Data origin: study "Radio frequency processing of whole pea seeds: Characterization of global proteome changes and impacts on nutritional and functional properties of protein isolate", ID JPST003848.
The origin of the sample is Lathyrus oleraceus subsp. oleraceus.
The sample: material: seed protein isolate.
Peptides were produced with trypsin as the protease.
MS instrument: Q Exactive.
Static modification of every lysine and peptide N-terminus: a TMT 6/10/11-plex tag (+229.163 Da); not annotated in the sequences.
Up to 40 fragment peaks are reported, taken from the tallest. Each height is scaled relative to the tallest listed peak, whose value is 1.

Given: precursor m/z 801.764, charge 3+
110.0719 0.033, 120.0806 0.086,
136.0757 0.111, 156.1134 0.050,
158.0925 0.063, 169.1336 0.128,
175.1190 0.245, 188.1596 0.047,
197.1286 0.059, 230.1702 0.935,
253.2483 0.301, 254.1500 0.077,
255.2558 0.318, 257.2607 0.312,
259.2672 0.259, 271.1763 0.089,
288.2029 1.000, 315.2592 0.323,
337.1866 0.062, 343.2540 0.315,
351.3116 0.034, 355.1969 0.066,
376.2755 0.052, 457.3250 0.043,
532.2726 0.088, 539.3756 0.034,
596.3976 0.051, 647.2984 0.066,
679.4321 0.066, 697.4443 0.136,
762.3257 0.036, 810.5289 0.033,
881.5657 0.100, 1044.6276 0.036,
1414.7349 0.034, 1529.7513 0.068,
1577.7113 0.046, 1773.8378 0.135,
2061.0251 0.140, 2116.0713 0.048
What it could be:
#1 LPVGTIAYLVNRDDDEDLR [confident, 99%]
Calculated monoisotopic mass: 2402.2644 Da
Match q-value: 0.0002
Protein match: Cupin type-1 domain-containing protein (KIW84_056028, A0A9D4X1R0)
Taxon: Pisum sativum
Neutral mass: 2402.270 Da
Fragment matches:
110.0719 0.033 [unknown], 120.0806 0.086 [unknown],
136.0757 0.111 [Y immonium], 156.1134 0.050 [unknown],
158.0925 0.063 [y1-NH3], 169.1336 0.128 [int PV-CO],
175.1190 0.245 [y1], 188.1596 0.047 [unknown],
197.1286 0.059 [int PV], 230.1702 0.935 [cleaved tag],
253.2483 0.301 [unknown], 254.1500 0.077 [int PVG],
255.2558 0.318 [unknown], 257.2607 0.312 [unknown],
259.2672 0.259 [unknown], 271.1763 0.089 [y2-NH3],
288.2029 1.000 [y2], 315.2592 0.323 [a1],
337.1866 0.062 [unknown], 343.2540 0.315 [b1],
351.3116 0.034 [unknown], 355.1969 0.066 [int PVGT],
376.2755 0.052 [unknown], 457.3250 0.043 [unknown],
532.2726 0.088 [y4], 539.3756 0.034 [b3],
596.3976 0.051 [b4], 647.2984 0.066 [y5],
679.4321 0.066 [b5-H2O], 697.4443 0.136 [b5],
762.3257 0.036 [y6], 810.5289 0.033 [b6],
881.5657 0.100 [b7], 1044.6276 0.036 [b8],
1414.7349 0.034 [unknown], 1529.7513 0.068 [unknown],
1577.7113 0.046 [unknown], 1773.8378 0.135 [unknown],
2061.0251 0.140 [y18], 2116.0713 0.048 [b17]